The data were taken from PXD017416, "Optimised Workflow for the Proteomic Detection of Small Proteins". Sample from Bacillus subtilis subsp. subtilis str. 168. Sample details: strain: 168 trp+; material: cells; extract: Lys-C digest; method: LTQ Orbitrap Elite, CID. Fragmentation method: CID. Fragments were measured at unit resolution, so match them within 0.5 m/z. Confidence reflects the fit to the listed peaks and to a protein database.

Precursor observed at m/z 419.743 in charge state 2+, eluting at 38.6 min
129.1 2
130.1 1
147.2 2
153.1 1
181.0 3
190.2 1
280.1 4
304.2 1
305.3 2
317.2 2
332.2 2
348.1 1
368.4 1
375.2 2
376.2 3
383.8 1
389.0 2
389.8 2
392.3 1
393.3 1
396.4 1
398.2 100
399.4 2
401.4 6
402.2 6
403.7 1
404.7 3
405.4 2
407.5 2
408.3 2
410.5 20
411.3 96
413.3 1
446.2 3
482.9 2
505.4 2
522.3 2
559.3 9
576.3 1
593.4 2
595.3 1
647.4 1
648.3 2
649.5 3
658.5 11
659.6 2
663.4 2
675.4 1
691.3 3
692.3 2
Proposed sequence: [Carbamyl]-HVLEAVK (very likely, 90%)
Theoretical neutral mass: 837.4709 Da
Cleavages seen: 6 of 6
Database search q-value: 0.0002
Protein match: Uncharacterized protein YjcH (yjcH, O31630)
Residues: 159-165
Observed mass: 837.471 Da
Labelled peaks:
181.0,b1
280.1,b2
317.2,y3
375.2,b3-H2O
376.2,b3-NH3
410.5,prec-H2O²⁺
446.2,y4
559.3,y5
593.4,b5
658.5,y6
659.6,y6 isotope
692.3,b6